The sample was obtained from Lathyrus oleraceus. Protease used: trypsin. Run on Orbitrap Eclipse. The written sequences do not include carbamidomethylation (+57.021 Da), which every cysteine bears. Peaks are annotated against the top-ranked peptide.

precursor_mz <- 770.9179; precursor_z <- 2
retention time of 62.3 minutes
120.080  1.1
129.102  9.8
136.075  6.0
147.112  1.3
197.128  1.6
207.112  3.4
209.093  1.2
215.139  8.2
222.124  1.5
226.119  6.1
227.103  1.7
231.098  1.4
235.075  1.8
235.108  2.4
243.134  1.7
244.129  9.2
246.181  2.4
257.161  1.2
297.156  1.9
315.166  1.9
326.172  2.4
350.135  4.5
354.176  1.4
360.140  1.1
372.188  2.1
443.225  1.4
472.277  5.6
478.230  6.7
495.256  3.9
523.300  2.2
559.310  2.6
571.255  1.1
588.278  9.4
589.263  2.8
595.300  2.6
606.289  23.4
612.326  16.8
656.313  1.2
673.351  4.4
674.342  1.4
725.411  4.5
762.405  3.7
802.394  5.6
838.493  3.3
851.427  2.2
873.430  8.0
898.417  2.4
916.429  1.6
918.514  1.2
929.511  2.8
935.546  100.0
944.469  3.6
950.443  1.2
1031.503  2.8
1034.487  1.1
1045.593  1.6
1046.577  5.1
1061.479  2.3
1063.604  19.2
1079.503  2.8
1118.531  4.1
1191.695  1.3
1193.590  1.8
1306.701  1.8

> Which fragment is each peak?
136.075 -> imm. Y | 207.112 -> a_2 | 226.119 -> internal QP | 235.108 -> b_2 | 244.129 -> internal DK | 257.161 -> internal KQ | 315.166 -> internal ADK | 350.135 -> b_3 | 372.188 -> internal DKQ | 443.225 -> internal ADKQ | 478.230 -> b_4 | 588.278 -> b_5-H2O | 589.263 -> b_5-NH3 | 595.300 -> y_5-NH3 | 606.289 -> b_5 | 612.326 -> y_5 | 725.411 -> y_6 | 762.405 -> p-NH3²⁺ | 838.493 -> y_7 | 918.514 -> y_8-NH3 | 929.511 -> b_8 | 935.546 -> y_8 | 1046.577 -> y_9-NH3 | 1063.604 -> y_9 | 1191.695 -> y_10

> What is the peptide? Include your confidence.
YADKQPIIPWGPR
Match confidence: firm
Probable co-eluting peptide: EITEEGKEYLSSAAENSPEVK (3+), giving 147.112 -> y_1 | 243.134 -> b_2 | 246.181 -> y_2 | 472.277 -> y_4 | 559.310 -> y_5 | 673.351 -> y_6 | 802.394 -> y_7 | 873.430 -> y_8 | 916.429 -> b_8 | 944.469 -> y_9 | 1031.503 -> y_10 | 1118.531 -> y_11